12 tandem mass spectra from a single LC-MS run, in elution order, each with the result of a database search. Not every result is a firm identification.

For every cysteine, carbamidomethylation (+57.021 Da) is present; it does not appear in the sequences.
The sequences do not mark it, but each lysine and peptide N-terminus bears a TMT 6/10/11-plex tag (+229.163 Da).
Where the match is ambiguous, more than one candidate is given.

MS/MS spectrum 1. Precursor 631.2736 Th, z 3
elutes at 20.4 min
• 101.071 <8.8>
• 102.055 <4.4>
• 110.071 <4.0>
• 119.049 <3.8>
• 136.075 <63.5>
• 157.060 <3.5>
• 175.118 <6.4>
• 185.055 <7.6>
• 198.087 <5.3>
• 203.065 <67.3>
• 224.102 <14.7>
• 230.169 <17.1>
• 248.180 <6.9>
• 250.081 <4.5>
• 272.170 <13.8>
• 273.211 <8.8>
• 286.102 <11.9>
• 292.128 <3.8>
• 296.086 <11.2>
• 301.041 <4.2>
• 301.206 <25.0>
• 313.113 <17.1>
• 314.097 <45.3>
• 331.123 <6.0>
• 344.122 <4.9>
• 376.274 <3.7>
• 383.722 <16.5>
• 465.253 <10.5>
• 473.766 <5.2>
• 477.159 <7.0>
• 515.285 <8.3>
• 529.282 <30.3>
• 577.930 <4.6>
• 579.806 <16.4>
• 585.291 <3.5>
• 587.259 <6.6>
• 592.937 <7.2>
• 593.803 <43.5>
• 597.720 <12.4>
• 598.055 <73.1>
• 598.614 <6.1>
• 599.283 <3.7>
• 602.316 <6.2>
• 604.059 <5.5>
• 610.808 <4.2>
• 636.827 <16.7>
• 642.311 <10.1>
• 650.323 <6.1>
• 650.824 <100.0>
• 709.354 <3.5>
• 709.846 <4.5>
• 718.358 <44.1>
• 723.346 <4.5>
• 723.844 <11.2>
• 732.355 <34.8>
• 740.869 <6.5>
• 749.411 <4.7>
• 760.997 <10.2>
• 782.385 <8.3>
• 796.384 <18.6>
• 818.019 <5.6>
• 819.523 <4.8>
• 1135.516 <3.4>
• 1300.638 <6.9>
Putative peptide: APPRDYQENYQS[Phospho]D
Estimated confidence: 99%
Modified residues: phosphorylation on S12
Backbone bonds with an ion: 8 of 12
Peptide ends: one end was not made by the enzyme
Fragment matches:
b9 2+: 650.82
y2-H3PO4: 203.07
imm(Y): 136.08
b8 2+: 593.80
b10 2+: 732.36
b7 2+: 529.28
b1: 301.21
b11 2+: 796.38
whole tag: 230.17
b5 2+: 383.72
b10-NH3 2+: 723.84
b6 2+: 465.25
b9-NH3 2+: 642.31
imm(Q): 101.07
a1: 273.21
b9: 1300.64
p-H3PO4 3+: 598.61
y3-H3PO4: 331.12
b5-NH3: 749.41
b10-H2O 2+: 723.35
imm(E): 102.06
y2: 301.04
int(YQ): 292.13
b8-NH3 2+: 585.29

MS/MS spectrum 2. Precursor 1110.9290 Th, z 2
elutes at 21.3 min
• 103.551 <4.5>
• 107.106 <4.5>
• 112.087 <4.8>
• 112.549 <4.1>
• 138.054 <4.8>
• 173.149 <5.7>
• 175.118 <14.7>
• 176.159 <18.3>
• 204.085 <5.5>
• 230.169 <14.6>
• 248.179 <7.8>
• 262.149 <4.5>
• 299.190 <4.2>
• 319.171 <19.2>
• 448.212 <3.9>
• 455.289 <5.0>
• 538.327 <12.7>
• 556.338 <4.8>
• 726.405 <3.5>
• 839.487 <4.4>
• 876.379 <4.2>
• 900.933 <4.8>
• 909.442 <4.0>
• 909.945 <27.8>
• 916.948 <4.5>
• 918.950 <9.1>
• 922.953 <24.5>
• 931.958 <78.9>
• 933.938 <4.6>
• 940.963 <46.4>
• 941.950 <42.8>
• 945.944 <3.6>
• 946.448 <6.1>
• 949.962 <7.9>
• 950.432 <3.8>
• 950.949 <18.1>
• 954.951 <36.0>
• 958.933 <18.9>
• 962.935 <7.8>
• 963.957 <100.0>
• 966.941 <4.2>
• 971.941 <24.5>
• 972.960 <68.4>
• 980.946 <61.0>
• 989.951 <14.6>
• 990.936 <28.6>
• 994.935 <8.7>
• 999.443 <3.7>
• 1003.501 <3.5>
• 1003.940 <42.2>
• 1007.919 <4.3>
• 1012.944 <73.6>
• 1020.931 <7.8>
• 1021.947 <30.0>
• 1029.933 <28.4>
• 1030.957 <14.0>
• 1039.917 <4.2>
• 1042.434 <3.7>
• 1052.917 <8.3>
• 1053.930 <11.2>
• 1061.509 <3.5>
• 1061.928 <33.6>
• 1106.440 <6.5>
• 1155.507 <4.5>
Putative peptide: unassigned

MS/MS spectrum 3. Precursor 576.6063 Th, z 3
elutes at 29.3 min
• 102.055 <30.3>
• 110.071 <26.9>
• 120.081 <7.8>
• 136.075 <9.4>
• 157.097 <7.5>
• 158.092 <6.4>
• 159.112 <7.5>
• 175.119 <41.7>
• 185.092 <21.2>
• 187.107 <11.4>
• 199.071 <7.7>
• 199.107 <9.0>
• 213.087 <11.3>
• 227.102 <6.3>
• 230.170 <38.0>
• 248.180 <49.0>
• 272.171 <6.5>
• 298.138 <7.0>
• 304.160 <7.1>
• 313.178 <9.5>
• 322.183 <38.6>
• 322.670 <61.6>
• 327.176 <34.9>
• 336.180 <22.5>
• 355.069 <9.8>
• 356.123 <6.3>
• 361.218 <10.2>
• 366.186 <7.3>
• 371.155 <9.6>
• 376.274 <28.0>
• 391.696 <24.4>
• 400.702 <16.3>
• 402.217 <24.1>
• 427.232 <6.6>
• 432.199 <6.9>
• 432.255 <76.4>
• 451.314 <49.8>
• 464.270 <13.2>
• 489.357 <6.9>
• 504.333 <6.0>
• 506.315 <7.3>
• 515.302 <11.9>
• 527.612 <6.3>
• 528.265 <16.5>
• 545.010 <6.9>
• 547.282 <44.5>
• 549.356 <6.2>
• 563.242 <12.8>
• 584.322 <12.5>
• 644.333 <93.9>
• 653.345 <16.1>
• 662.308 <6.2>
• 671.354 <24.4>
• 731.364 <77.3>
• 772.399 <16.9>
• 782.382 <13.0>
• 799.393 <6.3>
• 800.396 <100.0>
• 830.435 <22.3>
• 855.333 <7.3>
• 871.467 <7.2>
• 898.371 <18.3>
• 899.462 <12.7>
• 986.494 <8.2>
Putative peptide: GDLS[Phospho]SEVSPDASVR
Estimated confidence: 80%
Other contenders: GDLSS[Phospho]EVSPDASVR [15%]
The peaks do not settle the modification site.
Fragment matches (best match):
b6-H3PO4: 800.40
y6: 644.33
y7: 731.36
y4: 432.26
y6 2+: 322.67
y5: 547.28
y1: 175.12
whole tag: 230.17
imm(E): 102.06
b5-H3PO4: 671.35
b2: 402.22
y8: 830.44
int(SP): 185.09
b6: 898.37
b7-H3PO4: 899.46
b4-H3PO4: 584.32
b3: 515.30
int(VS): 187.11
int(PD): 213.09
y3: 361.22
int(SPDA): 371.16
b8-H3PO4: 986.49
int(VS-CO): 159.11
int(SP-CO): 157.10
y7 2+: 366.19
y1-NH3: 158.09

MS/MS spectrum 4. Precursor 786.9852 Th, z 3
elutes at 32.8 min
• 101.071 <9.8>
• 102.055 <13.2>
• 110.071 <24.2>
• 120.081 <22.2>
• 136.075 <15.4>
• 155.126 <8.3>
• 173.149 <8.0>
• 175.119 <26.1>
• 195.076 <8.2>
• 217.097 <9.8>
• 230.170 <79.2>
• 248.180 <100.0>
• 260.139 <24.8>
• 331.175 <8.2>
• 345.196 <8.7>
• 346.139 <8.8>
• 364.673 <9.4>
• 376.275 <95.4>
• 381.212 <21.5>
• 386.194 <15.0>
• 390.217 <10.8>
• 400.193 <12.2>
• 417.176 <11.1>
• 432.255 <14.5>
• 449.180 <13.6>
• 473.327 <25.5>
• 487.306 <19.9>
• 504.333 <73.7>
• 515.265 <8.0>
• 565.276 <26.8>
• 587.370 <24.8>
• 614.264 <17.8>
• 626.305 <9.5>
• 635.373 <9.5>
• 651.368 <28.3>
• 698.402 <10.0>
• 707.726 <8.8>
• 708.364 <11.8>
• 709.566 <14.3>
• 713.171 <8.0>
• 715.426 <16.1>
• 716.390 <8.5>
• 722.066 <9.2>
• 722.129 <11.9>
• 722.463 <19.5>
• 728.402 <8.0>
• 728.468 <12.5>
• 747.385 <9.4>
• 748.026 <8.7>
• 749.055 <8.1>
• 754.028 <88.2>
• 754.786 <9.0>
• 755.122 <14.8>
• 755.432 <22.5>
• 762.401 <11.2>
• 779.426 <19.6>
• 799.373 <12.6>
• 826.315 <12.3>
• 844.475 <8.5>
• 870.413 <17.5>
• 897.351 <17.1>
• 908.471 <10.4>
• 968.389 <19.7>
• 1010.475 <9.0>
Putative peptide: DTS[Phospho]SGS[Phospho]AAAS[Phospho]FEQM[Oxidation]QK
Estimated confidence: 40%
Other contenders: DTSS[Phospho]GS[Phospho]AAAS[Phospho]FEQM[Oxidation]QK [25%]; DTS[Phospho]S[Phospho]GSAAAS[Phospho]FEQM[Oxidation]QK [15%]; DT[Phospho]SSGS[Phospho]AAAS[Phospho]FEQM[Oxidation]QK [10%]
The peaks do not settle the modification site.
Fragment matches (best match):
y1: 376.28
whole tag: 230.17
y2: 504.33
y3: 651.37
y3-CH4SO: 587.37
imm(F): 120.08
y2-NH3: 487.31
b8-H3PO4: 968.39
y4: 779.43
b7-H3PO4: 897.35
y4-CH4SO: 715.43
imm(E): 102.06
b6-H3PO4: 826.32
y4-NH3: 762.40
y4 2+: 390.22
y5: 908.47
imm(Q): 101.07
b1: 345.20
y5-CH4SO: 844.48
b3-H3PO4: 515.27

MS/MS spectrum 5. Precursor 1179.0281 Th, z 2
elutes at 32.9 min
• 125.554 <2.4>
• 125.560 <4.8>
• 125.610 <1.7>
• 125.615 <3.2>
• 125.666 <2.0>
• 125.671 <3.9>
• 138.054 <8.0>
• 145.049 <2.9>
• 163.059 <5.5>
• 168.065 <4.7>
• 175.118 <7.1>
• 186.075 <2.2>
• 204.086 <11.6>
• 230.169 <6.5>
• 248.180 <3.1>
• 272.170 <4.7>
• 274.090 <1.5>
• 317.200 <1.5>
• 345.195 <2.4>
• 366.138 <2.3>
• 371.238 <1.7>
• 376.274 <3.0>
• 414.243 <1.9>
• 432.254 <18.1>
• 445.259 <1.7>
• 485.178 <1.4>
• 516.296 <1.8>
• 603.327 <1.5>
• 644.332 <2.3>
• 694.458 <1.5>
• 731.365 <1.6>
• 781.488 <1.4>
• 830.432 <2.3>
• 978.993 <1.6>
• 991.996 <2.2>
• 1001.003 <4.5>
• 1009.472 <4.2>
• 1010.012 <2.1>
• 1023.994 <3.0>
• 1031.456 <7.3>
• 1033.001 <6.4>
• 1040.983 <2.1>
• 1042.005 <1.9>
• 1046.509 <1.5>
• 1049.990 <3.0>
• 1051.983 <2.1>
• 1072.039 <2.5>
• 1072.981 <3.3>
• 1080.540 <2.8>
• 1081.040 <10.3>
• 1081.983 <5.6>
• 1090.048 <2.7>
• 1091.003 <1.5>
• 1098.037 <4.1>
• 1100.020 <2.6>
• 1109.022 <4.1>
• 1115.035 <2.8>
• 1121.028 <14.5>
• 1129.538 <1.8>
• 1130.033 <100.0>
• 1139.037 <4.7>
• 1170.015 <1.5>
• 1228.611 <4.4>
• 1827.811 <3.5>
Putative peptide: SQASYAGDLS[Phospho]SEM[Oxidation]SSVASVR
Estimated confidence: 20%
Other contenders: SQASYAGDLSSEM[Oxidation]S[Phospho]SVASVR [15%]; SQASYAGDLSS[Phospho]EM[Oxidation]SSVASVR [15%]; SQASYAGDLSSEM[Oxidation]SS[Phospho]VASVR [15%]
The peaks do not settle the modification site.
Fragment matches (best match):
p-H3PO4 2+: 1130.03
y4: 432.25
y1: 175.12
whole tag: 230.17
b8: 1009.47
b16-H3PO4: 1827.81
y4-H2O: 414.24
b3: 516.30
b2: 445.26
p-H2O 2+: 1170.02
b1: 317.20
b4: 603.33

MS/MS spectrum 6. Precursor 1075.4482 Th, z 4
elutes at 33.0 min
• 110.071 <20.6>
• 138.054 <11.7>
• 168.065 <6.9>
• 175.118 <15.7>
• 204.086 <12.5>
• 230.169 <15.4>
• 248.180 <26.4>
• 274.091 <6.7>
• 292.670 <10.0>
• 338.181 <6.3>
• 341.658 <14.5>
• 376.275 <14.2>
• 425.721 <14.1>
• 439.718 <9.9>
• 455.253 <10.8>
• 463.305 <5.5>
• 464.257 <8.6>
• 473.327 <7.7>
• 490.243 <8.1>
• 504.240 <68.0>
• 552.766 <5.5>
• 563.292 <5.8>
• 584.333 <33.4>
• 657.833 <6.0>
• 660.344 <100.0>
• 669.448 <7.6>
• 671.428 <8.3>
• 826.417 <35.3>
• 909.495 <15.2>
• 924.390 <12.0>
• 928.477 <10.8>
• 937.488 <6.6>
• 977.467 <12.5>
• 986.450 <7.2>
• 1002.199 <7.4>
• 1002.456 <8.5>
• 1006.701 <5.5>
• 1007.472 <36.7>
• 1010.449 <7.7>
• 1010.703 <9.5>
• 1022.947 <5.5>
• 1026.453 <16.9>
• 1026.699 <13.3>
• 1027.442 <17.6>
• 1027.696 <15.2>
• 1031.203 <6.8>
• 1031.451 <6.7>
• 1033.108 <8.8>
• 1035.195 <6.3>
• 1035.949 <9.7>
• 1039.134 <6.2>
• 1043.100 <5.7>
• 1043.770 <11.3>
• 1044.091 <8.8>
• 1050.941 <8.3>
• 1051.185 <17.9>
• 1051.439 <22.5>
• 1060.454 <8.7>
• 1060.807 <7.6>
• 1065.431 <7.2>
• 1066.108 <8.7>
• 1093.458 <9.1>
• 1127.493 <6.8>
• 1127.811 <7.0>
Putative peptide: ERS[Phospho]PVEPPLM[Oxidation]EEEQHEEMGYQHGYS[Phospho]PS[Phospho]PPQYR
Estimated confidence: 80%
Fragment matches:
y5: 660.34
b6 2+: 504.24
b6: 1007.47
y7-H3PO4: 826.42
b3-H3PO4: 584.33
p-H3PO4 4+ iso2: 1051.44
imm(H): 110.07
p-H3PO4 4+ iso1: 1051.19
y1: 175.12
whole tag: 230.17
b6-H3PO4: 909.50
b3 2+: 341.66
y7: 924.39
b6-H3PO4 2+: 455.25
b3-H3PO4 2+: 292.67
b5 2+: 439.72
p-H3PO4 4+: 1050.94
y2: 338.18
b9 2+: 657.83
y4: 563.29
b7 2+: 552.77

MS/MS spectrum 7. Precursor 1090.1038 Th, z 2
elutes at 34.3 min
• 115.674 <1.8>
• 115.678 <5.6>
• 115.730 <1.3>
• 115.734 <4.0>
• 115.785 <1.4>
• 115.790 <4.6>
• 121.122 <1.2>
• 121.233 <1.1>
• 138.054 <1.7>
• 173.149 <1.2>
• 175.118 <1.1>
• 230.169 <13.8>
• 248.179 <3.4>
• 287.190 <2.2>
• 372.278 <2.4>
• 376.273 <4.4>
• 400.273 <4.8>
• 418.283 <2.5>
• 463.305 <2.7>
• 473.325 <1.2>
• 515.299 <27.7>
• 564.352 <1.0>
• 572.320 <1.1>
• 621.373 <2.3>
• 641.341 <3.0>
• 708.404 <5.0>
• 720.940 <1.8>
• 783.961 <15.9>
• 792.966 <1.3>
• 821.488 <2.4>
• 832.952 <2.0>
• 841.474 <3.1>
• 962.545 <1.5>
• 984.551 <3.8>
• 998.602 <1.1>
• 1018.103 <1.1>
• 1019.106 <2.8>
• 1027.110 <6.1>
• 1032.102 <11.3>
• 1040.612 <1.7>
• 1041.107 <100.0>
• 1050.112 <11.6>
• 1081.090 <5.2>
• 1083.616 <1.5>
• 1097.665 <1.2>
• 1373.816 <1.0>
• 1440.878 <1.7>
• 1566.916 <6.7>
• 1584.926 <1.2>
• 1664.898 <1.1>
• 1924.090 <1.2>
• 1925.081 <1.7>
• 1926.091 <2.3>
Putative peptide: GLN[Deamidated]GS[Phospho]KVYISGTSK
Estimated confidence: 90%
Modified residues: deamidation on N3 and phosphorylation on S5
Backbone bonds with an ion: 13 of 13
Fragment matches:
p-H3PO4 2+: 1041.11
b3: 515.30
y11-H3PO4 2+: 783.96
whole tag: 230.17
y11-H3PO4: 1566.92
p-H2O 2+: 1081.09
y5: 708.40
b2: 400.27
y1: 376.27
y7: 984.55
y12-H3PO4 2+: 841.47
b5-H3PO4: 641.34
y2: 463.31
y6: 821.49
a2: 372.28
y4: 621.37
b1: 287.19
y11 2+: 832.95
y9 2+: 720.94
y9: 1440.88
y8: 1083.62
b7-H3PO4: 1097.67
b4: 572.32
b6-H3PO4: 998.60
y11: 1664.90
y3: 564.35
b9-H3PO4: 1373.82

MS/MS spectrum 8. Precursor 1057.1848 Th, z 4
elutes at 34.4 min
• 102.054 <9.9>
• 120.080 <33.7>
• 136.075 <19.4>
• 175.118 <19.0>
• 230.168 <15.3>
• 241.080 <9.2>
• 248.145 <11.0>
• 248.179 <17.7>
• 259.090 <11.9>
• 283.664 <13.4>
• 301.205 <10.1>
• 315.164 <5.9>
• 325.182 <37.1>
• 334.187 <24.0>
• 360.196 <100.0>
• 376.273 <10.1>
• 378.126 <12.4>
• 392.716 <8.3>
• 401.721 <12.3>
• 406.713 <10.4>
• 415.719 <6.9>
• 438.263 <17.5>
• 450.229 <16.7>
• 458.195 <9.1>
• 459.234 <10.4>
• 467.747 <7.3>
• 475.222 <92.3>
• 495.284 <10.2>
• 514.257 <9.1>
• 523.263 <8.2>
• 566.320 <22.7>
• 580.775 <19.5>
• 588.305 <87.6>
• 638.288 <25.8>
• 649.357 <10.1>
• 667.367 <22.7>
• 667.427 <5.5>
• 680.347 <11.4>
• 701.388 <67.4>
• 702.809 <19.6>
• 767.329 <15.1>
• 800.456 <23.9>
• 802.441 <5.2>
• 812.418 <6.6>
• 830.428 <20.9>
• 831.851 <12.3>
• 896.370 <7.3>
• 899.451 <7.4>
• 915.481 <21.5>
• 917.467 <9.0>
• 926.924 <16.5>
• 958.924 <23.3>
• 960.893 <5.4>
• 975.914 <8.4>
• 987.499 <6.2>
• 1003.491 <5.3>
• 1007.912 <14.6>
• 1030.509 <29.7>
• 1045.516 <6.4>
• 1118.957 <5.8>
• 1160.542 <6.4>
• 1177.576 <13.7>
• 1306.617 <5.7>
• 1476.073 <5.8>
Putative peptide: AHGATYSQDDEEEEECRES[Phospho]EEEEFDDVIIN[Deamidated]GQR
Estimated confidence: 90%
Modified residues: phosphorylation on S19 and deamidation on N30
Backbone bonds with an ion: 26 of 32
Fragment matches:
y3: 360.20
y4: 475.22
y5: 588.31
y6: 701.39
b5-H2O 2+: 325.18
imm(F): 120.08
y9: 1030.51
b10 2+: 638.29
b5 2+: 334.19
y7: 800.46
b5: 667.37
b4: 566.32
y8: 915.48
b6: 830.43
b11 2+: 702.81
b9 2+: 580.78
imm(Y): 136.08
y1: 175.12
b2: 438.26
b7-H2O 2+: 450.23
whole tag: 230.17
b12 2+: 767.33
y10: 1177.58
b4 2+: 283.66
int(FDD): 378.13
b13 2+: 831.85
int(EE): 259.09
b3 2+: 248.15
b6-H2O 2+: 406.71
b7 2+: 459.23
b3: 495.28
b1: 301.21
b5-H2O: 649.36
imm(E): 102.05
int(EE-H2O): 241.08
b8-H2O 2+: 514.26
y4-NH3: 458.20
b7: 917.47
b8 2+: 523.26
b7-H2O: 899.45
b14 2+: 896.37
b6 2+: 415.72
b6-H2O: 812.42
b8: 1045.52
b9: 1160.54
b17 2+: 1118.96
y23 2+: 1476.07
y11: 1306.62
b15 2+: 960.89

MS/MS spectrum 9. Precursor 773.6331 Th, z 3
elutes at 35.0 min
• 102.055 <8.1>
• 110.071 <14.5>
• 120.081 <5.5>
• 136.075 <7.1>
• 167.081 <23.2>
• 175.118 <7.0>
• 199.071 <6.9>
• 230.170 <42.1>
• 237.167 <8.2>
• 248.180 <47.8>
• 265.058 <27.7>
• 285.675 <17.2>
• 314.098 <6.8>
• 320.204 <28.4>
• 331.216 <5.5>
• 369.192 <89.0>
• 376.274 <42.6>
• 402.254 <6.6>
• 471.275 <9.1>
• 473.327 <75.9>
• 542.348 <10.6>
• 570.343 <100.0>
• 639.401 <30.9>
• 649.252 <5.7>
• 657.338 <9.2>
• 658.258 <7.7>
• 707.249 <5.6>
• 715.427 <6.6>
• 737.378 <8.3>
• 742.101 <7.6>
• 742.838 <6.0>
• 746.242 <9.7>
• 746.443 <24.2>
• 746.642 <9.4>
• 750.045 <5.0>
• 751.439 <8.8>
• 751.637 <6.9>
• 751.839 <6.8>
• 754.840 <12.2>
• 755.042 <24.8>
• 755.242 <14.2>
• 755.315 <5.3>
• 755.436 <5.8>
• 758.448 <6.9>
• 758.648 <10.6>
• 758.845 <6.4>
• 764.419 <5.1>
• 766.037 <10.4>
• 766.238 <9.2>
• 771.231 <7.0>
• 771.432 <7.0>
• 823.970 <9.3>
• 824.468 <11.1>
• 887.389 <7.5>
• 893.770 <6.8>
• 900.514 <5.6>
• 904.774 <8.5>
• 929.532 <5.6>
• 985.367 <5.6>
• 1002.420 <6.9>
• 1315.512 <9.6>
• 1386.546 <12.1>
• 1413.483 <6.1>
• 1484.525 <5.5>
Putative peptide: TAS[Phospho]GEDDDDT[Phospho]DAPS[Phospho]PK
Estimated confidence: 98%
Modified residues: phosphorylation on S3, phosphorylation on T10 and phosphorylation on S14
Backbone bonds with an ion: 7 of 15
Fragment matches:
y4 2+: 369.19
y2: 473.33
y1: 376.27
whole tag: 230.17
y4-H3PO4: 639.40
y4-H3PO4 2+: 320.20
y3-H3PO4: 542.35
b5-H3PO4: 657.34
b3-H3PO4: 471.28
y4: 737.38
y2 2+: 237.17
imm(E): 102.06
b7-H3PO4: 887.39
b8-H3PO4: 1002.42
b2: 402.25
b11-H3PO4: 1413.48
b7: 985.37
b1: 331.22
b12-H3PO4: 1484.53
b5: 755.32

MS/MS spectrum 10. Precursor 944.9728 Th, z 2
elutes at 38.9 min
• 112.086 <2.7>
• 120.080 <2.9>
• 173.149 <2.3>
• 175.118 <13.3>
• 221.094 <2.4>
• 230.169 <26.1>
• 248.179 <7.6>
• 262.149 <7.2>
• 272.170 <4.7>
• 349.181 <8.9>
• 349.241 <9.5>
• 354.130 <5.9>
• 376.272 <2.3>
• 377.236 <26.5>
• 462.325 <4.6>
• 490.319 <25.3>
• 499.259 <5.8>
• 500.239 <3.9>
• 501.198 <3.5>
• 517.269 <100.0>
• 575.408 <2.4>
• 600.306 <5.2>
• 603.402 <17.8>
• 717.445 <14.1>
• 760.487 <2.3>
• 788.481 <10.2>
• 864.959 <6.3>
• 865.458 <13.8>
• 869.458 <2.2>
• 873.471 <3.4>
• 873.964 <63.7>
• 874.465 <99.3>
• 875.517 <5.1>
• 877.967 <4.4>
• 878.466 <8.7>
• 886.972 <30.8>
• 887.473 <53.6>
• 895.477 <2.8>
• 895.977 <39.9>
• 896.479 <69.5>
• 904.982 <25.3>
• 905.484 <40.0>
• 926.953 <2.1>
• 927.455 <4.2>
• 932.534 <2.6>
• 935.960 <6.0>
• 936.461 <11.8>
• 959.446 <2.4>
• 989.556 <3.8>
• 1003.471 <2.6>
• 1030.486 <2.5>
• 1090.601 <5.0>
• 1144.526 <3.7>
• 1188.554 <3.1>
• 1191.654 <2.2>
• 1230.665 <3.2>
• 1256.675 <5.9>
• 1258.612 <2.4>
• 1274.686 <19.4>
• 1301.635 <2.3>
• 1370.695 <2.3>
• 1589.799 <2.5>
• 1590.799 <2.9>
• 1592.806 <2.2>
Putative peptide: FLLNASGGTTT[Phospho]PASSR
Estimated confidence: 99%
Modified residues: phosphorylation on T11
Backbone bonds with an ion: 14 of 15
Peptide ends: one end was not made by the enzyme
Fragment matches:
y5: 517.27
p-H3PO4 2+ iso1: 896.48
p-H3PO4 2+: 895.98
b1: 377.24
whole tag: 230.17
b2: 490.32
b11-H3PO4: 1274.69
b3: 603.40
b4: 717.45
y1: 175.12
p-NH3 2+: 936.46
b5: 788.48
a1: 349.24
y3: 349.18
y2: 262.15
p-H2O 2+: 935.96
y5-H2O: 499.26
y6-H3PO4: 600.31
b6: 875.52
b9: 1090.60
a2: 462.33
y5-NH3: 500.24
b8: 989.56
y13-H3PO4: 1188.55
imm(F): 120.08
imm(R-NH3): 112.09
y11-H3PO4: 1003.47
b7: 932.53
a3: 575.41
y14-H3PO4: 1301.64
a5: 760.49
b10: 1191.65

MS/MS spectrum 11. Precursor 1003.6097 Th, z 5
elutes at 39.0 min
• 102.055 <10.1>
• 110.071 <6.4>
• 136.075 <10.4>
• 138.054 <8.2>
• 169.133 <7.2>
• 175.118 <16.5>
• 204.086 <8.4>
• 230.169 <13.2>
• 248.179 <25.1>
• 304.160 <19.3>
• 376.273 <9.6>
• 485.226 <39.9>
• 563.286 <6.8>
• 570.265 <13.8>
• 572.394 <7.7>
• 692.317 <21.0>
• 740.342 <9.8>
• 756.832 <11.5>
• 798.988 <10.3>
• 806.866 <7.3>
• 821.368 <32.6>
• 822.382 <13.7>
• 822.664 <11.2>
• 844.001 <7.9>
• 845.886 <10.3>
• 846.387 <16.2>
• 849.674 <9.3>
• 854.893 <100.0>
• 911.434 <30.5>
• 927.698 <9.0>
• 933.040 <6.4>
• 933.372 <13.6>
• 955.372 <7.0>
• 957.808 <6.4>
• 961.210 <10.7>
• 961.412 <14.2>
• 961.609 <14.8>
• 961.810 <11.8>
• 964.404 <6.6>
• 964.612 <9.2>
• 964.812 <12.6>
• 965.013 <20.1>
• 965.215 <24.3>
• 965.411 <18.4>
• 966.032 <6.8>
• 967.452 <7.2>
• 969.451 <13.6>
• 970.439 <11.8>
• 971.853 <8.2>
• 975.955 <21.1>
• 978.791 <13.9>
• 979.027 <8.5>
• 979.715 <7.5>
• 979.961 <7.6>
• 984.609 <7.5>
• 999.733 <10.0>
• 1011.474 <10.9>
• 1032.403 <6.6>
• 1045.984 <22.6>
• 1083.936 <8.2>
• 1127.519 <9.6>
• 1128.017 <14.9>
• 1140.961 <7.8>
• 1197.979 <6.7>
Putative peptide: AMMEEPLEN[Deamidated]DHEDHEENNS[Phospho]TYS[Phospho]AELPVEGIEDHRNEEER
Estimated confidence: 50%
Other contenders: AMMEEPLENDHEDHEEN[Deamidated]NS[Phospho]TYS[Phospho]AELPVEGIEDHRNEEER [15%]; AMMEEPLENDHEDHEENN[Deamidated]S[Phospho]TYS[Phospho]AELPVEGIEDHRNEEER [10%]; AMMEEPLENDHEDHEENNS[Phospho]TYS[Phospho]AELPVEGIEDHRNEEER isolated at M+1 [5%]
Either deamidation, or the instrument picked a heavier isotope.
Fragment matches (best match):
y14 2+: 854.89
y7 2+: 485.23
b5: 821.37
y15 2+: 911.43
y18-H3PO4 2+: 1045.98
y16 2+: 975.96
y11 2+: 692.32
y2: 304.16
y1: 175.12
y14-NH3 2+: 846.39
y19-H3PO4 2+ iso1: 1128.02
y14 3+: 570.27
y7: 969.45
whole tag: 230.17
y12 2+: 756.83
y17 2+: 1011.47
imm(Y): 136.08
b18 3+: 798.99
y14-H2O 2+: 845.89
imm(E): 102.06
y19-H3PO4 2+: 1127.52
b16 2+: 1083.94
b17 2+: 1140.96
b3: 563.29
b18 2+: 1197.98
imm(H): 110.07

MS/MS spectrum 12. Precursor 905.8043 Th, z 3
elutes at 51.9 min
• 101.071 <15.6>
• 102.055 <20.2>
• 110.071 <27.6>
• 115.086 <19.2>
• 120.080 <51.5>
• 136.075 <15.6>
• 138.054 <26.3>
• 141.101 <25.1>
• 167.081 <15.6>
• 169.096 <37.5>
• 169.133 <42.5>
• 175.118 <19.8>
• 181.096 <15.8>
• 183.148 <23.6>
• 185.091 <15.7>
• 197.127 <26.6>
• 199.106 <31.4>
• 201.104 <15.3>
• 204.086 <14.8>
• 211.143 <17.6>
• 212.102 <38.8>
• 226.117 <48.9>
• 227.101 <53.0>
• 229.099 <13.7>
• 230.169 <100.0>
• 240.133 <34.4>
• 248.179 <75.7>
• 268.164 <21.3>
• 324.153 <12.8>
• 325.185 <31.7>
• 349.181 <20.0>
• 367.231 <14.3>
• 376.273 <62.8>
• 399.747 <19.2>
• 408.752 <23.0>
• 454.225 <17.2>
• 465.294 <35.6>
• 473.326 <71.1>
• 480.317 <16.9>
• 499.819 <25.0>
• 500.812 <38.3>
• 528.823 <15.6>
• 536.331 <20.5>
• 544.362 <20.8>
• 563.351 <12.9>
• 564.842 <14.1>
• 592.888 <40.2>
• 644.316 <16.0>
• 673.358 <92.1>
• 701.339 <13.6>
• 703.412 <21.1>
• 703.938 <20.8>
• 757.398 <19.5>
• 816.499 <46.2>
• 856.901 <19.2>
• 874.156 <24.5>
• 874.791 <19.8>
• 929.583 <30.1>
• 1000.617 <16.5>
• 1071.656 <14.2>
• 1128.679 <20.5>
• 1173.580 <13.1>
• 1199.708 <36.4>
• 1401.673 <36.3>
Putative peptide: LSVSSLLAAGAPM[Oxidation]SSSAS[Phospho]VPNLSSR isolated at M+1
Estimated confidence: 40%
Other contenders: LSVSSLLAAGAPM[Oxidation]SSS[Phospho]ASVPNLSSR isolated at M+1 [25%]; LSVSSLLAAGAPM[Oxidation]SS[Phospho]SASVPNLSSR isolated at M+1 [15%]; LSVSSLLAAGAPM[Oxidation]S[Phospho]SSASVPNLSSR isolated at M+1 [10%]
The peaks do not settle the modification site.
Fragment matches (best match):
whole tag: 230.17
y6: 673.36
b6: 816.50
b11: 1199.71
b7: 929.58
b5: 703.41
b10: 1128.68
y3: 349.18
y1: 175.12
b8: 1000.62
b9: 1071.66
y12-H3PO4: 1173.58

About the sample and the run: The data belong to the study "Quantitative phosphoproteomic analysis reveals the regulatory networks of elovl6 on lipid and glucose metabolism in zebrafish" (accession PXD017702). Species: Danio rerio. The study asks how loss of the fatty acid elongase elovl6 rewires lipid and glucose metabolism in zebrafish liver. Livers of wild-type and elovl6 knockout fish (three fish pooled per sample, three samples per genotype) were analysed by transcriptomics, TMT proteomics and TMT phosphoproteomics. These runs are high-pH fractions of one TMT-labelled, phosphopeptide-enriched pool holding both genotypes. Recorded for this sample: material: liver; extract: IMAC phosphopeptide enrichment; tmt mix: wild type and elovl6 knockout livers. Proteins were cut into peptides with trypsin. Spectra were recorded on Q Exactive Plus using HCD fragmentation.